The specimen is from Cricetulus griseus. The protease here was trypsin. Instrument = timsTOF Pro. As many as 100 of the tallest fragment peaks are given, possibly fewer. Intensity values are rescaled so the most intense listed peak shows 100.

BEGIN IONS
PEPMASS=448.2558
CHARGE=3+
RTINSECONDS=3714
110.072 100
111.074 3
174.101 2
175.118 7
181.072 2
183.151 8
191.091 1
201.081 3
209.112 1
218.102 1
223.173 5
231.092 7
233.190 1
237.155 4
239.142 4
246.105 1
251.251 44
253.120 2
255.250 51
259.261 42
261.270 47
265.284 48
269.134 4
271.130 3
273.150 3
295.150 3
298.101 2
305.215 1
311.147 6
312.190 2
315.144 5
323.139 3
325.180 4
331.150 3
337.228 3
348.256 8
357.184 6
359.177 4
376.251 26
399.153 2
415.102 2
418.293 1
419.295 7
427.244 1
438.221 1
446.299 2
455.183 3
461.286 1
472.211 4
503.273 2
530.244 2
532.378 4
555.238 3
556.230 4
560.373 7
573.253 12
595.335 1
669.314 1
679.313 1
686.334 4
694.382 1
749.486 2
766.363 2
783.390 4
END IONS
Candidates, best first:
- [TMTpro]-AALPITC[Carbamidomethyl]HR (99%)
Modified residues: a TMTpro tag on the N-terminus and carbamidomethylation on C7 | Chemical formula: C52[13C]7H100N16[15N]2O15S | Calculated mass: 1341.7512 Da | Precursor error: -4.2 ppm
Ion assignments:
110.072 → H immonium
111.074 → H immonium M+1
175.118 → y1
295.150 → y2-NH3
305.215 → intact tag
312.190 → int PIT
348.256 → a1
376.251 → b1
419.295 → a2
455.183 → y3-NH3
472.211 → y3
532.378 → a3
555.238 → y4-H2O
556.230 → y4-NH3
560.373 → b3
573.253 → y4
669.314 → y5-NH3
686.334 → y5
766.363 → y6-NH3
783.390 → y6